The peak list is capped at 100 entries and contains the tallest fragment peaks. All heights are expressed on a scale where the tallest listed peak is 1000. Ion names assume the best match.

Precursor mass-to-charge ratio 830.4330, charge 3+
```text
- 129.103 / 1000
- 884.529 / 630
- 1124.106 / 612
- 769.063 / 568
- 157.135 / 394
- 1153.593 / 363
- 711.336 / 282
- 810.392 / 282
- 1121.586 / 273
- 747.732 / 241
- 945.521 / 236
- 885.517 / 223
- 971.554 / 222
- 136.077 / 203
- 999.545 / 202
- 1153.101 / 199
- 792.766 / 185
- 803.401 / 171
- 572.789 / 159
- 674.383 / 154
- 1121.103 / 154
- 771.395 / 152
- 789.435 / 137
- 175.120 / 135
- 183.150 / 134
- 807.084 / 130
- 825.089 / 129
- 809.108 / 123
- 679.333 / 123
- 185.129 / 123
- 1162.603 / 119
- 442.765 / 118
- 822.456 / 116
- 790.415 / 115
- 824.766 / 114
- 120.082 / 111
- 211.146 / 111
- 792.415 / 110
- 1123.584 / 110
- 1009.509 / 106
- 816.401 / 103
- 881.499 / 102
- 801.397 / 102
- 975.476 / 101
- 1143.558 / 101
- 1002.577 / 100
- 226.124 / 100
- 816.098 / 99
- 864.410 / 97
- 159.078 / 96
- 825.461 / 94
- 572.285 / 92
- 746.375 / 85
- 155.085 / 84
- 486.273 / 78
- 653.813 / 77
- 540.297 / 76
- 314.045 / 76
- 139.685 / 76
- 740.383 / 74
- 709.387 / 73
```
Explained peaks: 175.120 (y1 +R) | 674.383 (y6) | 884.529 (y8 +PL) | 442.765 (y8^2) | 999.545 (y9 +D) | 1162.603 (y10 +Y) | 1153.101 (y19^2) | 769.063 (y19^3) | 185.129 (b2 +AL) | 803.401 (b13^2) | 157.135 (a2) | 809.108 (prec-CH4SO^3) | 824.766 (prec-NH3^3) | 136.077 (Imm-Y) | 1153.593 (y19^2 M+1)
Plausible peptides:
1. ALPLM(+15.99)WREGEKYDPLSGELIR | 0.90
Mods: oxidation on M5 | Chemical formula: C112H177N29O33S | Share of listed intensity explained: 33% | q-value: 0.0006 | Source protein: glycerol-3-phosphate dehydrogenase (DEACI_1301, A0A8S0W2E3) | Observed mass: 2488.277 Da | Residues whose order the peaks leave open: A1-L2, P3-K11, P14-L15, S16-I20

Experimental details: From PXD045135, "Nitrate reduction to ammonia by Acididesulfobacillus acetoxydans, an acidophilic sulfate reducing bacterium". Sample from Acididesulfobacillus acetoxydans. The sample: strain: DSM 29876; material: cells; medium: anoxic basal medium with glycerol and yeast extract; time: mid-exponential phase; treatment: nitrate as electron acceptor (20 mM nitrate). Proteins were cut into peptides with trypsin. Which instrument and fragmentation? Orbitrap Exploris 480 and HCD.